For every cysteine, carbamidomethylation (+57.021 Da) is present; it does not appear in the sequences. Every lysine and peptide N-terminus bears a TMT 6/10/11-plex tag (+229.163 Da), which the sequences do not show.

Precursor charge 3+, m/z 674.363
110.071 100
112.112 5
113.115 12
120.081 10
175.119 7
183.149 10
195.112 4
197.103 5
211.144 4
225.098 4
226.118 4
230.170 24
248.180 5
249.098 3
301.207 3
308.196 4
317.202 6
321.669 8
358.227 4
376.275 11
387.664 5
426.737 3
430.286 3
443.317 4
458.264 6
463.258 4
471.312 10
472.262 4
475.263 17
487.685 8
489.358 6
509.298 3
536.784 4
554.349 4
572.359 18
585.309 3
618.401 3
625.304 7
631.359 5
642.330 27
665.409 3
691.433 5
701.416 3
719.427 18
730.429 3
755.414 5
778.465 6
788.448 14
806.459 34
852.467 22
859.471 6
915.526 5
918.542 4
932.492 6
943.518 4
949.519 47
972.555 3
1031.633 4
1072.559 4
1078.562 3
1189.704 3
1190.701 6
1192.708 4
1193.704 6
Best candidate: AGLTFSHEPPLPQNQR
Chance of being right: 0.99
Modified residues: only the fixed ones
Chemical formula: C87[13C]4H142N25[15N]O26
Precursor neutral mass: 2020.067 Da
Stretches of unproven order: P12-Q15
Matched peaks: 175.119: y1 | 642.330: y5 | 321.669: y5^2 | 755.414: y6 | 852.467: y7 | 426.737: y7^2 | 949.519: y8 | 475.263: y8^2 | 1078.562: y9 | 301.207: b1 | 358.227: b2 | 471.312: b3 | 572.359: b4 | 719.427: b5 | 806.459: b6 | 943.518: b7 | 472.262: b7^2 | 1072.559: b8 | 536.784: b8^2 | 585.309: b9^2 | 625.304: y5-17 | 932.492: y8-17 | 554.349: b4-18 | 701.416: b5-18 | 788.448: b6-18 | 463.258: b7-18^2 | 443.317: a3 | 691.433: a5 | 778.465: a6 | 915.526: a7 | 183.149: int. PL-28 | 195.112: int. PP | 197.103: int. SH-28 | 211.144: int. PL | 225.098: int. SH | 226.118: int. PQ | 308.196: int. PPL | 110.071: Imm-H | 120.081: Imm-F | 230.170: intact tag

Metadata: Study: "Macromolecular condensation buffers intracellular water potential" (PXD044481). Taxon: Mus musculus. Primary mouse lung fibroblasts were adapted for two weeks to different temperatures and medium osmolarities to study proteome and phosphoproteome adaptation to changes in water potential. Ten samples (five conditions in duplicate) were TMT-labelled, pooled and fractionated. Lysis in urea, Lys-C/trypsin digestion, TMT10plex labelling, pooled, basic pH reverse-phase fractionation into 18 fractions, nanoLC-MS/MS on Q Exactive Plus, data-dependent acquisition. Conditions of this sample: material: primary lung fibroblasts; tmt channels: control, hypoosmotic, hyperosmotic, low temperature, high temperature (duplicates) mixed in one run. Protein digestion was performed with trypsin. Fragmentation by HCD.